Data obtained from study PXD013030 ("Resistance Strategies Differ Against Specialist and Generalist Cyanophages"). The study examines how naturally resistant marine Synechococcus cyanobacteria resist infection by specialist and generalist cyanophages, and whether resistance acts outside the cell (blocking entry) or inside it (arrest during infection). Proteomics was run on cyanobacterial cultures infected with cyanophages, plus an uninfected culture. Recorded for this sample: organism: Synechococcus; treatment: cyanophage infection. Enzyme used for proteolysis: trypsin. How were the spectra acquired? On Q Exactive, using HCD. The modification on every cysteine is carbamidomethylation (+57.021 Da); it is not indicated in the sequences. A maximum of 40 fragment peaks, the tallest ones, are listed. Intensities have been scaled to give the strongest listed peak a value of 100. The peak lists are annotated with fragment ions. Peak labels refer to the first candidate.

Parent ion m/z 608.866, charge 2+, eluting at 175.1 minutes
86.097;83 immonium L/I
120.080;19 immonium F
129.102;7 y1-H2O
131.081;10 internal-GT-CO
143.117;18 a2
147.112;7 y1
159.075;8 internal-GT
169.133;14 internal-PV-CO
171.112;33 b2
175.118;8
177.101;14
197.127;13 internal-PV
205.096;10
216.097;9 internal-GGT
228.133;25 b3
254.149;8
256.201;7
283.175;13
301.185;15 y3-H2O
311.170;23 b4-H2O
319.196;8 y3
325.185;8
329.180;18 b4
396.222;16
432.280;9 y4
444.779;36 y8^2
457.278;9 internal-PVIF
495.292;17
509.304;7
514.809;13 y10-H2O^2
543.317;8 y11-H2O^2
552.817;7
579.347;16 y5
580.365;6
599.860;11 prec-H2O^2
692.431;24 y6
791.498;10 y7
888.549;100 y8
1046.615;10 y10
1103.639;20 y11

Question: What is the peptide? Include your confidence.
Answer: LGGTPVIFLTAK
How sure: 99%
Could also be: none found

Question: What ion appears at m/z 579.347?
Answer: m/z 579.347 is identified as y5, representing the last 5 residues (FLTAK), charge 1+.

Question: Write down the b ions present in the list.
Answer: b2, b3 and b4.

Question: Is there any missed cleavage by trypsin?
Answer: None were missed.

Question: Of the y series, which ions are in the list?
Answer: y1, y3, y4, y5, y6, y7, y8, y10 and y11.